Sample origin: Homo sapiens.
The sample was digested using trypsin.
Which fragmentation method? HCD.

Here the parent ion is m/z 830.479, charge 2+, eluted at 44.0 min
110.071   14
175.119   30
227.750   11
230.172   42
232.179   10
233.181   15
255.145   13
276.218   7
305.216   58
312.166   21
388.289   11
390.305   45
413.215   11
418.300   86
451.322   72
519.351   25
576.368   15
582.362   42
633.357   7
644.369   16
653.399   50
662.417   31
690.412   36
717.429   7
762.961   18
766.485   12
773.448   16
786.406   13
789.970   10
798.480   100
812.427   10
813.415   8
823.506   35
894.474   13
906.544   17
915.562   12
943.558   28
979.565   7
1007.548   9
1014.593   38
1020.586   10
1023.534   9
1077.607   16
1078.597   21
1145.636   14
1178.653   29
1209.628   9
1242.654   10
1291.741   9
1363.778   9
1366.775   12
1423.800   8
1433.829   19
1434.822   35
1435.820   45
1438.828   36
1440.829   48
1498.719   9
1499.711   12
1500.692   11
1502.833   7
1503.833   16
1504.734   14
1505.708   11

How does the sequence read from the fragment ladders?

A neutral mass of 1658.943 Da follows from the precursor at m/z 830.479 with charge 2+.

y ions read from the C-terminal end; the starting point is water plus a proton (19.018):
y1 451.322: +432.304 = K(+304.21)
y2 582.362: +131.040 = M
y3 653.399: +71.037 = A
y4 766.485: +113.086 = L/I
y5 823.506: +57.021 = G
y ion 1242.654: +419.148 = a gap of unknown composition
What remains between the final y ion and the whole peptide (MH+)? 417.30 = L/I with the terminal +304.21

b series, read from the N-terminus, starting from a proton (1.007):
b1 418.300: +417.293 = L/I with the terminal +304.21
b2 519.351: +101.051 = T
b3 576.368: +57.017 = G
b4 690.412: +114.044 = N
b6 894.474: +204.062 = a gap consistent with G + M(+15.99)
b7 1007.548: +113.074 = L/I
b8 1078.597: +71.049 = A
b9 1209.628: +131.031 = M
Step from the final b ion to the whole peptide (MH+ - H2O): 432.31 = K(+304.21)

Between the cleavages of b 690.412 and y 823.506, by the precursor mass: 147.04 = M(+15.99)

Matched to (+304.21)-ITGNM(+15.99)GLAMK(+304.21), 1658.934 Da calc. The mass differences alone cannot distinguish L from I.

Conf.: firm
Fragment ions: 305.22 is intact tag; 390.31 is a1; 418.30 is b1; 451.32 is y1; 519.35 is b2; 576.37 is b3; 582.36 is y2; 653.40 is y3; 662.42 is a4; 690.41 is b4; 766.49 is y4; 773.45 is b5-64; 798.48 is prec-64(2+); 823.51 is y5; 894.47 is b6; 906.54 is y6-64; 943.56 is b7-64; 979.57 is a7; 1007.55 is b7; 1014.59 is b8-64; 1020.59 is y7-64; 1077.61 is y8-64; 1078.60 is b8; 1145.64 is b9-64; 1178.65 is y9-64; 1209.63 is b9; 1242.65 is y9